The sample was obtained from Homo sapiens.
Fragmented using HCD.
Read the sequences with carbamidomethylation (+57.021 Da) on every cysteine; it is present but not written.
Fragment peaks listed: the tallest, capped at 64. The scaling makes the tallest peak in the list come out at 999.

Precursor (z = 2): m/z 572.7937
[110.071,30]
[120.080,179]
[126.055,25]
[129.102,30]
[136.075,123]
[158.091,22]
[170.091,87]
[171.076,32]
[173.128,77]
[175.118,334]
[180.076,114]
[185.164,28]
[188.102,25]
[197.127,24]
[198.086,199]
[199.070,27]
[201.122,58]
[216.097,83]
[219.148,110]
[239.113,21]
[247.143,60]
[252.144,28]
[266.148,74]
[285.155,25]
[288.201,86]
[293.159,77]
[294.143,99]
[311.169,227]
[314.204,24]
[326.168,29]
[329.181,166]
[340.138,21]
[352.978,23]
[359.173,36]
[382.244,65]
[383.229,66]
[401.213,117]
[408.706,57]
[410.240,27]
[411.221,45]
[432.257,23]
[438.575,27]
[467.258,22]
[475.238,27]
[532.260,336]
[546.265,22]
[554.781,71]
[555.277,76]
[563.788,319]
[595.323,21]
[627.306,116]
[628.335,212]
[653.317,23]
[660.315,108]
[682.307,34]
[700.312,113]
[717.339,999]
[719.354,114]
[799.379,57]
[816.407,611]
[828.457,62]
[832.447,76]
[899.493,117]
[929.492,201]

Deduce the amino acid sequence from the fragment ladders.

For precursor m/z 572.7937 and charge 2+: neutral mass 1143.573 Da.

The y ions, taken from the C-terminus, build up from water plus a proton (19.018):
y1 175.118: +156.100 = R
y3 475.238: +300.120 = tentatively H + Y, or N + W, order unknown
y4 532.260: +57.022 = G
y5 660.315: +128.055 = Q
y6 717.339: +57.024 = G
y7 816.407: +99.068 = V
y8 929.492: +113.085 = L/I
The whole peptide (MH+) lies 215.09 above the last y ion, matching tentatively N + T, or Q + S, order unknown

b series from the N-terminal end, starting value H+ (1.007):
b2 216.097: +215.090 = tentatively N + T, or Q + S, order unknown
b3 329.181: +113.084 = L/I

Putting the steps together: [215.090 Da]LVGQG[300.120 Da]R. This is not a full sequence. Leu and Ile weigh the same, so both are written L.

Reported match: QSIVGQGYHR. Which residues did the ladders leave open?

The gap of 215.090 is QS, calculated 215.091.
The gap of 300.120 is YH, calculated 300.122.
Whole peptide: calculated 1143.579 Da, measured 1143.573.

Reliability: 99%
Explained peaks: H immonium 110.071 | Y immonium 136.075 | y1-NH3 158.091 | SI-CO internal 173.128 | y1 175.118 | a2 188.102 | b2-H2O 198.086 | b2-NH3 199.070 | SI internal 201.122 | b2 216.097 | VGQ internal 285.155 | b3-H2O 311.169 | b3 329.181 | y6^2 359.173 | y7^2 408.706 | b4-H2O 410.240 | b4-NH3 411.221 | b5-H2O 467.258 | y3 475.238 | y4 532.260 | prec-H2O^2 563.788 | b7-NH3 653.317 | y5 660.315 | y6-NH3 700.312 | y6 717.339 | y7-NH3 799.379 | y7 816.407 | y8 929.492